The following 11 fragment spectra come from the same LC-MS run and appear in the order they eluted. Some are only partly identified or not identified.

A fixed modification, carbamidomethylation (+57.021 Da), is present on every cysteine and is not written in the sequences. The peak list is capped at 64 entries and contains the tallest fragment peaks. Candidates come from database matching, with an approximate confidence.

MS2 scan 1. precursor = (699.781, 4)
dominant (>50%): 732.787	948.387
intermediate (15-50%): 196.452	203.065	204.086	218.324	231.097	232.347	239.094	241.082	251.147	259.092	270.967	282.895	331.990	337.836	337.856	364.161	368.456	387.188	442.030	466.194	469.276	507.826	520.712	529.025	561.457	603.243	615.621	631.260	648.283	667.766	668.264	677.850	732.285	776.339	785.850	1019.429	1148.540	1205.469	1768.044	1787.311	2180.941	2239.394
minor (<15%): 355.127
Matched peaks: 648.283: y5, 776.339: y6, 948.387: y8, 1019.429: y9, 1205.469: b10, 603.243: b10++, 667.766: b11++, 732.285: b12++, 387.188: y3-H2O, 631.260: y5-NH3, 668.264: b11++ iso1, 732.787: b12++ iso1
Top candidate: DKKDESDEEEEEEGQAGDQDQEEK
Match probability: 90%
Other possibilities: none in contention

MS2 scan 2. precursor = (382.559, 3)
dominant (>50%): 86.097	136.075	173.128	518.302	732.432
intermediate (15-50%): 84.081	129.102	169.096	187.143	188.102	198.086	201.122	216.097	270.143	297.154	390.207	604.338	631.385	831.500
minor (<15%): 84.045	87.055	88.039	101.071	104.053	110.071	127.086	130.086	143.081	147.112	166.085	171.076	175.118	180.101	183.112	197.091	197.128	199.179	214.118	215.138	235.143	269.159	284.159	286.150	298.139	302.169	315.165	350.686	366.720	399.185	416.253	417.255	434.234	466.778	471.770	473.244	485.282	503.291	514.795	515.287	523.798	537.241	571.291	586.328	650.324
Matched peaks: 147.112: y1, 417.255: y3, 518.302: y4, 631.385: y5, 732.432: y6, 366.720: y6++, 831.500: y7, 416.253: y7++, 466.778: y8++, 523.798: y9++, 214.118: b2, 315.165: b3, 129.102: y1-H2O, 130.086: y1-NH3, 514.795: y9-H2O++, 197.091: b2-NH3, 297.154: b3-H2O, 298.139: b3-NH3, 173.128: TV-CO internal, 183.112: TV-H2O internal, 187.143: TI-CO internal, 188.102: NT-CO internal, 197.128: TI-H2O internal, 198.086: NT-H2O internal, 201.122: TV internal, 215.138: TI internal, 216.097: NT internal, 284.159: TVT-H2O internal, 302.169: TVT internal, 485.282: ITNR internal, 84.081: imm. K-NH3, 86.097: imm. L/I, 87.055: imm. N
Top candidate: VNTVTITNRK
Match probability: 99%
Other possibilities: none in contention

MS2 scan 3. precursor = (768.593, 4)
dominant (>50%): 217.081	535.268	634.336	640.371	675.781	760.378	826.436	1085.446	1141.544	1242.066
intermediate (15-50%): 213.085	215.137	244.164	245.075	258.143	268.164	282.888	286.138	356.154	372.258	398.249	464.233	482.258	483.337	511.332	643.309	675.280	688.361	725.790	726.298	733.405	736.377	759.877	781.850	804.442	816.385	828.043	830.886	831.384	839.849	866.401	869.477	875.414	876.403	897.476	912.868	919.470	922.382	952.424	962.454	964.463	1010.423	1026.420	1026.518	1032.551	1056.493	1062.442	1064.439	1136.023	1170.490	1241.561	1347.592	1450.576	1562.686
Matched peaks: 464.233: y4, 535.268: y5, 634.336: y6, 733.405: y7, 804.442: y8, 919.470: y9, 1032.551: y10, 1056.493: y20++, 1241.561: y24++, 828.043: y24+++, 952.424: y29+++, 217.081: b2, 258.143: y2-H2O, 286.138: STP internal, 1242.066: y24++ iso1
Top candidate: SEGGASTPDSAPDRSHDADADLDAVVASTEK
Match probability: 90%
Other possibilities: none in contention

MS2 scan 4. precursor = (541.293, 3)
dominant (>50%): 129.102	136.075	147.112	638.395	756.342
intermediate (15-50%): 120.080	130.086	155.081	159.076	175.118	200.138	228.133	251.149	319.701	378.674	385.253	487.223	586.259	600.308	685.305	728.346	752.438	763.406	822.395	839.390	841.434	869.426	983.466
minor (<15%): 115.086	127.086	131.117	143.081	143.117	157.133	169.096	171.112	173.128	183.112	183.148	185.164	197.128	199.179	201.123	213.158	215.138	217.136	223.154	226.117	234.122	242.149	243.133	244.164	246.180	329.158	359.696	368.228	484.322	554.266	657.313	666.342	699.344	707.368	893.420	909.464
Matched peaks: 175.118: y1, 385.253: y3, 484.322: y4, 638.395: y6, 319.701: y6++, 752.438: y7, 329.158: b3, 554.266: b6, 685.305: b7, 756.342: b8, 378.674: b8++, 869.426: b9, 983.466: b10, 368.228: y3-NH3, 657.313: a7, 728.346: a8, 841.434: a9, 226.117: PGA internal
Top candidate: DGRPGAMALNPGVPIR selected as M+1
Match probability: 90%
Other possibilities: none in contention
Further peaks fit a co-eluting peptide: LHYGDLTDSTCLVK (3+), giving 147.112: y1, 246.180: y2, 251.149: b2, 586.259: b5, 699.344: b6, 707.368: y6, 822.395: y7

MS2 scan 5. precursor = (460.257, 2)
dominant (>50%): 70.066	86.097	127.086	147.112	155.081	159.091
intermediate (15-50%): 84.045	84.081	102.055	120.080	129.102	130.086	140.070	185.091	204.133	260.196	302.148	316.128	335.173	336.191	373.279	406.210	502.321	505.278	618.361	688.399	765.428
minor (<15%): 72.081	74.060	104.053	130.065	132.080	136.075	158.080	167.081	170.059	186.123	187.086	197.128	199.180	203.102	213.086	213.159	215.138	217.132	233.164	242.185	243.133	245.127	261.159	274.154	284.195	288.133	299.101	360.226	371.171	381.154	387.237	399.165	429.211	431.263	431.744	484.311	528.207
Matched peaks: 147.112: y1, 204.133: y2, 335.173: y3, 406.210: y4, 505.278: y5, 618.361: y6, 765.428: y7, 431.744: y8++, 155.081: b2, 302.148: b3, 129.102: y1-H2O, 130.086: y1-NH3, 186.123: y2-H2O, 127.086: a2, 274.154: a3, 213.159: LV internal, 217.132: PF-CO internal, 233.164: FL-CO internal, 245.127: PF internal, 261.159: FL internal, 284.195: LVA internal, 360.226: FLV internal, 431.263: FLVA internal, 70.066: imm. P, 72.081: imm. V, 84.081: imm. K-NH3, 86.097: imm. L/I, 104.053: imm. M, 120.080: imm. F
Top candidate: GPFLVAMGK
Match probability: 99%
Other possibilities: none in contention

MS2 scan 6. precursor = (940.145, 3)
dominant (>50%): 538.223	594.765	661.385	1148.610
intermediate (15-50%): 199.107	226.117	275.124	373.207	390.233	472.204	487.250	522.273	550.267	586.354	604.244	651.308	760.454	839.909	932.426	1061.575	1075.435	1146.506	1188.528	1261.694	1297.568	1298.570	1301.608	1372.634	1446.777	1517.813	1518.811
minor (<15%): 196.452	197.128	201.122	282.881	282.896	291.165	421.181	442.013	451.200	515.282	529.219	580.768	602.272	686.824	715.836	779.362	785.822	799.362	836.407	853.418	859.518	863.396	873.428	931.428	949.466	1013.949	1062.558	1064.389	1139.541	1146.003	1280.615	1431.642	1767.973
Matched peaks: 661.385: y6, 760.454: y7, 859.518: y8, 1061.575: y10, 1148.610: y11, 1261.694: y12, 1446.777: y14, 1517.813: y15, 275.124: b2, 604.244: b5, 1075.435: b10, 538.223: b10++, 1188.528: b11, 594.765: b11++, 1301.608: b12, 651.308: b12++, 1372.634: b13, 686.824: b13++, 779.362: b15++, 421.181: b8-H2O++, 529.219: b10-H2O++, 197.128: VP internal, 199.107: PT internal, 201.122: LS internal, 472.204: PSATD internal, 515.282: PTSTK internal, 1518.811: y15 iso1
Top candidate: HHAEEPSATDLLAGQLSSDVVPTSTKK
Match probability: 90%
Other possibilities: none in contention

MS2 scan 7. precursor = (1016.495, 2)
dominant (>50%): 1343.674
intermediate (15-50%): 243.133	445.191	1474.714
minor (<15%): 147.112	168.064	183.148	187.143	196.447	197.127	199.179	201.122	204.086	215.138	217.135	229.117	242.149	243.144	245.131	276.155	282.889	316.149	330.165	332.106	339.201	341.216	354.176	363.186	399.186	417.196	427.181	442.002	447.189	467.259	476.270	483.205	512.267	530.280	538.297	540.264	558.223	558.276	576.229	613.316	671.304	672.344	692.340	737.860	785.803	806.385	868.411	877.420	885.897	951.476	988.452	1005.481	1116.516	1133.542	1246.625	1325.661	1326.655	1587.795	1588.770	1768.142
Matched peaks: 147.112: y1, 276.155: y2, 363.186: y3, 476.270: y4, 692.340: y6, 806.385: y7, 877.420: y8, 1005.481: y9, 1133.542: y10, 1246.625: y11, 1343.674: y12, 672.344: y12++, 1474.714: y13, 737.860: y13++, 1587.795: y14, 243.133: b2, 330.165: b3, 445.191: b4, 558.276: b5, 988.452: y9-NH3, 1116.516: y10-NH3, 1325.661: y12-H2O, 1326.655: y12-NH3, 427.181: b4-H2O, 540.264: b5-H2O, 671.304: b6-H2O, 215.138: a2, 417.196: a4, 530.280: a5, 201.122: LS internal, 217.135: IM-CO internal, 229.117: DI internal, 242.149: LQ internal, 245.131: IM internal, 316.149: SDI internal, 332.106: ESD internal, 339.201: PLQ internal, 447.189: SDIM internal, 467.259: PLQQ internal, 538.297: PLQQA internal
Top candidate: LESDIMPLQQANSELSEK
Match probability: 99%
Other possibilities: none in contention

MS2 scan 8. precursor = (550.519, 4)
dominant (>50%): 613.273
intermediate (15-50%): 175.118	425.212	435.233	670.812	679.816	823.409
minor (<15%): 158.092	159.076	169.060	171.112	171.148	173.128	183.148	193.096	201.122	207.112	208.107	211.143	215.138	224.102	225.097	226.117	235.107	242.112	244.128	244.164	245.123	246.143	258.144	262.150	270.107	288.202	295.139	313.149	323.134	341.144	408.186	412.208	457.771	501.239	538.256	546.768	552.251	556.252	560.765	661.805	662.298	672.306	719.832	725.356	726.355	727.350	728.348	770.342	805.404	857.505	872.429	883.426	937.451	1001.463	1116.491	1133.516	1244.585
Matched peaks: 175.118: y1, 262.150: y2, 425.212: y3, 556.252: y4, 613.273: y5, 726.355: y6, 823.409: y7, 412.208: y7++, 937.451: y8, 158.092: y1-NH3, 245.123: y2-NH3, 408.186: y3-NH3, 805.404: y7-H2O, 169.060: b2-H2O, 270.107: b3-H2O, 341.144: b4-H2O, 725.356: b7-H2O, 872.429: b8-H2O, 1001.463: b9-H2O, 501.239: b9-H2O++, 1116.491: b10-H2O, 1244.585: b11-H2O, 679.816: b12-H2O++, 728.348: b13-H2O++, 159.076: a2, 171.112: LG internal, 183.148: PL-CO internal, 211.143: PL internal, 244.128: DK internal
Top candidate: EGTALRDFEDKNPLGMYSR
Match probability: 90%
Other possibilities: none in contention

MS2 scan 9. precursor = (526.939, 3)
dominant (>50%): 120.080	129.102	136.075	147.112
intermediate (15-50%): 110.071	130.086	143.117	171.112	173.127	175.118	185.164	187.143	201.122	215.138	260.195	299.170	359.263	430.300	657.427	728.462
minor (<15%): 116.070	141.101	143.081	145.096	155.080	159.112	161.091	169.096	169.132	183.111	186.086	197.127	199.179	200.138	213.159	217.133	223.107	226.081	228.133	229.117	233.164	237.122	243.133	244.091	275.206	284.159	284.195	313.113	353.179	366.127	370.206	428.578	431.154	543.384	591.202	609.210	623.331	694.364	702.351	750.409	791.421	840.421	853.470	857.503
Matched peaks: 147.112: y1, 260.195: y2, 359.263: y3, 430.300: y4, 543.384: y5, 657.427: y6, 728.462: y7, 857.503: y8, 244.091: b2, 609.210: b5, 129.102: y1-H2O, 130.086: y1-NH3, 226.081: b2-H2O, 313.113: b3-H2O, 591.202: b5-H2O, 284.195: LAV internal, 299.170: ANL internal, 366.127: SYD internal, 370.206: ANLA internal, 136.075: imm. Y
Top candidate: ENSYDLEANLAVLK
Match probability: 99%
Other possibilities: none in contention

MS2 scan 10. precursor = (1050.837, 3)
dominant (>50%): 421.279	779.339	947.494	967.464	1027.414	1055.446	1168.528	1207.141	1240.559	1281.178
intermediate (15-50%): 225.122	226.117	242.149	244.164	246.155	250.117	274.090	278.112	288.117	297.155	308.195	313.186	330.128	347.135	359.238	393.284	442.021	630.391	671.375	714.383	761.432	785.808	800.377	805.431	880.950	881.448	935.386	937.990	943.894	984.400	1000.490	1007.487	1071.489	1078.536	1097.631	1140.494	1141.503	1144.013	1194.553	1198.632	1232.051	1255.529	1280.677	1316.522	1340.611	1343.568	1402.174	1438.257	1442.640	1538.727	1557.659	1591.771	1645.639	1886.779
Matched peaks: 1027.414: y9, 1140.494: y10, 1255.529: y11, 1240.559: y23++, 1402.174: y26++, 967.464: y27+++, 671.375: b6, 1232.051: y23-NH3++
Top candidate: YSPPLIPPRGEVNAADAFDIGSFDEEDTK
Match probability: 60%
Other possibilities: none in contention
Further peaks fit a co-eluting peptide: LQAYLEEHEDDVDVDDVLAEDTEDFTK (3+), giving 242.149: b2, 313.186: b3, 1055.446: y9, 1168.528: y10, 1343.568: b11, 1442.640: b12, 1557.659: b13, 1886.779: b16

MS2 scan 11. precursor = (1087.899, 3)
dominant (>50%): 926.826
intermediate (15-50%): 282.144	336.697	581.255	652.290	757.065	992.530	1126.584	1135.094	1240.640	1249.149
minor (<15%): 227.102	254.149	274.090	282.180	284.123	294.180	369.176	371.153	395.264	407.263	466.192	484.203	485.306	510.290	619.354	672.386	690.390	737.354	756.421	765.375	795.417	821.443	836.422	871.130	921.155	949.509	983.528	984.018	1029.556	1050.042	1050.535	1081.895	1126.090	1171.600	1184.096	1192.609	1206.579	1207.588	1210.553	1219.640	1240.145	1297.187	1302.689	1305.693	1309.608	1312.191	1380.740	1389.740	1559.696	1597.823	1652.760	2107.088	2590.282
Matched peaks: 672.386: y5, 336.697: y5++, 756.421: y12++, 992.530: y16++, 1050.042: y17++, 1135.094: y19++, 1192.609: y20++, 1249.149: y21++, 1305.693: y22++, 1389.740: y24++, 282.144: b3, 369.176: b4, 484.203: b5, 581.255: b6, 652.290: b7, 765.375: b8, 2590.282: b24, 983.528: y16-H2O++, 984.018: y16-NH3++, 1126.090: y19-H2O++, 1126.584: y19-NH3++, 1184.096: y20-NH3++, 1240.145: y21-H2O++, 1240.640: y21-NH3++, 1297.187: y22-NH3++, 1380.740: y24-H2O++, 466.192: b5-H2O, 254.149: a3, 1081.895: p-H2O+++, 282.180: PAI internal, 284.123: DPA internal, 371.153: SDPA internal, 395.264: PAIL internal, 510.290: PAILD internal, 1050.535: y17++ iso1
Top candidate: (pyro)-QAVSDPAILDGLDLTEEERNVLIDNINRR
Match probability: 90%
Other possibilities: none in contention

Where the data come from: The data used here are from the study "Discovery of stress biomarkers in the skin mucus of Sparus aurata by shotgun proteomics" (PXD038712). The sample is from Sparus aurata. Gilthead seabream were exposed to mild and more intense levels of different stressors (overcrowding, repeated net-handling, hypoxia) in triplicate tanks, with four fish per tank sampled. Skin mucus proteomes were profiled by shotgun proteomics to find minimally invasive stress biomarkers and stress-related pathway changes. Skin mucus diluted, solubilised with DTT/EDTA buffer, cleaned up with a 2D clean-up kit, SP3 preparation, trypsin/LysC digestion; nanoLC C18 (50 cm) on Q Exactive, positive DDA top-10 HCD. Conditions of this sample: material: skin mucus; treatment: hypoxia. Digestion protease: trypsin. MS instrument: Q Exactive.